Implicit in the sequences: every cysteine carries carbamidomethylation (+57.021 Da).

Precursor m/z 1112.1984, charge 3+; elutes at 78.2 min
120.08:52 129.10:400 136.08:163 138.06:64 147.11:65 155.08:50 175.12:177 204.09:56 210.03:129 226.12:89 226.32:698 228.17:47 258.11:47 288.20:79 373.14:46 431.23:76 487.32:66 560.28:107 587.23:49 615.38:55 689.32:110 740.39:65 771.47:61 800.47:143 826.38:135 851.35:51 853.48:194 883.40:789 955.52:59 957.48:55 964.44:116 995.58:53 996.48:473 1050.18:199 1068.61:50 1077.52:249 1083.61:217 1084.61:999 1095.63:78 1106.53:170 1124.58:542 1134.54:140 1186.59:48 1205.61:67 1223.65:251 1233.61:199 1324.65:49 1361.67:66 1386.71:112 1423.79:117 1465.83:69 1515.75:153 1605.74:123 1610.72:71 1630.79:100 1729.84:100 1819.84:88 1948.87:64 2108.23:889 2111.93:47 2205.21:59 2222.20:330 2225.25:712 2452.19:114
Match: ADYDRETLLGVQEDVDEYVKLGHEEQQR
Match confidence: 99%
Modified residues: none; Elemental formula: C142H220N40O53; Precursor error: -0.5 ppm; Intensity explained: 45%; Bonds covered: 20 of 27; Neutral mass: 3333.573 Da
Assigned peaks: {"136.08": "Imm-Y", "175.12": "y1", "228.17": "internal VK", "258.11": "internal QE", "373.14": "internal QED", "431.23": "y3", "560.28": "y4", "689.32": "y5", "826.38": "y6", "851.35": "b7", "883.40": "y7", "964.44": "b8", "996.48": "y8", "1050.18": "y26^3", "1077.52": "b9", "1106.53": "precursor-NH3^3", "1124.58": "y9", "1134.54": "b10", "1205.61": "a11", "1223.65": "y10", "1233.61": "b11", "1361.67": "b12", "1386.71": "y11", "1515.75": "y12", "1605.74": "b14", "1630.79": "y13", "1729.84": "y14", "1819.84": "b16", "1948.87": "b17", "2111.93": "b18", "2452.19": "b21"}

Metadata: Sample from Rattus norvegicus. Experimental condition: strain: Brown Norway; material: visual cortex; treatment: orchiectomy. The sample was digested using trypsin. Spectrometer: Orbitrap Exploris 480.